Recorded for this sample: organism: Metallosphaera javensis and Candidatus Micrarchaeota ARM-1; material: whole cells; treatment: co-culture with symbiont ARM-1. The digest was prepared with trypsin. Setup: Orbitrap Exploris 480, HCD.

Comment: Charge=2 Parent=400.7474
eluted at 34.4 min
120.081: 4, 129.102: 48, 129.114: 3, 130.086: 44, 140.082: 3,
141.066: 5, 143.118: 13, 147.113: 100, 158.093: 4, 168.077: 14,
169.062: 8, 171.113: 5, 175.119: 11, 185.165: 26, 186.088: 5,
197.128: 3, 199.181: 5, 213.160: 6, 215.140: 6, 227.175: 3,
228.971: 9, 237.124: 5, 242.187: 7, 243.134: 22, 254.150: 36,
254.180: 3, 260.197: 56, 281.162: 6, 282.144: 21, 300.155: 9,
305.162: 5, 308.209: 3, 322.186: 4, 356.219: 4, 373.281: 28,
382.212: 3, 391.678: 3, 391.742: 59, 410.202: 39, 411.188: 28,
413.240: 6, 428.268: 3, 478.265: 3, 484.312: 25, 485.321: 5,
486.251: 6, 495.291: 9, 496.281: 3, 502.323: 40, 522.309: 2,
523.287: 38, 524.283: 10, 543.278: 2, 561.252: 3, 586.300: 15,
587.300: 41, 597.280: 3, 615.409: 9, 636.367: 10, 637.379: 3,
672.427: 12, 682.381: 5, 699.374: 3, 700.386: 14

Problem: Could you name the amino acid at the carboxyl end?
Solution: The residue is lysine (K).

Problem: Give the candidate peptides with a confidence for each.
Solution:
  QGIEILK (firm)

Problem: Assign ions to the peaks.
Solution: y1 (147.113); y2 (260.197); y3 (373.281); y4 (502.323); y5 (615.409); y5^2 (308.209); y6 (672.427); b2 (186.088); y1-H2O (129.102); y1-NH3 (130.086); y2-H2O (242.187); y4-H2O (484.312); b2-H2O (168.077); b2-NH3 (169.062); b3-H2O (281.162); b3-NH3 (282.144); b4-H2O (410.202); b4-NH3 (411.188); b5-H2O (523.287); b6-H2O (636.367); a2 (158.093); p-H2O^2 (391.742); int GI-CO (143.118); int GI (171.113); int IL-CO (199.181); int IE-CO (215.140); int IL (227.175); int IE (243.134); int GIE (300.155); int IEI (356.219); int GIEI (413.240)

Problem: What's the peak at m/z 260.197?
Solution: The peak at m/z 260.197 is y2: the last 2 residues (LK), charge 1+.

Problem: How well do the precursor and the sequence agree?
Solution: Using the theoretical m/z of 400.7475, one obtains an error of -0.1 ppm.

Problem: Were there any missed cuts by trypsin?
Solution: Zero.

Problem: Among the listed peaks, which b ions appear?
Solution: b2.